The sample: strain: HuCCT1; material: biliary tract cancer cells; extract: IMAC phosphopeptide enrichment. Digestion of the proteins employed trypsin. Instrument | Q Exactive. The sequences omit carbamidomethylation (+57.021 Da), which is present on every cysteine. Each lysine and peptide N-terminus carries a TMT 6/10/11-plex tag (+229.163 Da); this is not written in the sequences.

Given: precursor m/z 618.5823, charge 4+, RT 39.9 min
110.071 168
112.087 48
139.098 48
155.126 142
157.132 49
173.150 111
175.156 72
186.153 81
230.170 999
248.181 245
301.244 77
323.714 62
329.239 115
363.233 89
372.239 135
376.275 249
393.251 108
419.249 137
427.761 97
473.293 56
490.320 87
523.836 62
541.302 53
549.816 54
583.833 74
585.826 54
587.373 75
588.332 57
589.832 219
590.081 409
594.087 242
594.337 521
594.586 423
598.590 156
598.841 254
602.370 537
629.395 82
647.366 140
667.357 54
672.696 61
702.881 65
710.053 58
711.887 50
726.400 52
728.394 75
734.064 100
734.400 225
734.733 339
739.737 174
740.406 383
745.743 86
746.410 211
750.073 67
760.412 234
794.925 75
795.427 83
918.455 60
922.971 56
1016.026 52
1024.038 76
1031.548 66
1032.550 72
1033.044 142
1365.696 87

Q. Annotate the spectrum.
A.
376.28 → y1
602.37 → y3
523.84 → y5^2
647.37 → y7^2
711.89 → y8^2
760.41 → y9^2
329.24 → b1
473.29 → b3
629.40 → b4
393.25 → b5^2
702.88 → y8-H2O^2
794.93 → y10-H3PO4^2
427.76 → b6-H3PO4^2
301.24 → a1
594.09 → precursor-H3PO4^4
918.46 → PESCSK internal
112.09 → imm(R-NH3)
230.17 → tag ion
594.34 → precursor-H3PO4^4 isotope
594.59 → precursor-H3PO4^4 2nd isotope
795.43 → y10-H3PO4^2 isotope

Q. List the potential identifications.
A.
1. VSGRRS[+79.9663]PESCSKPEK: near certain, 98%

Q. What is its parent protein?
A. Protein ENL (MLLT1, Q03111), residues 470 to 484.

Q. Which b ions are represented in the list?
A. b1, b3, b4 and b5.

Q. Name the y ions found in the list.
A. y1, y3, y5, y7, y8 and y9.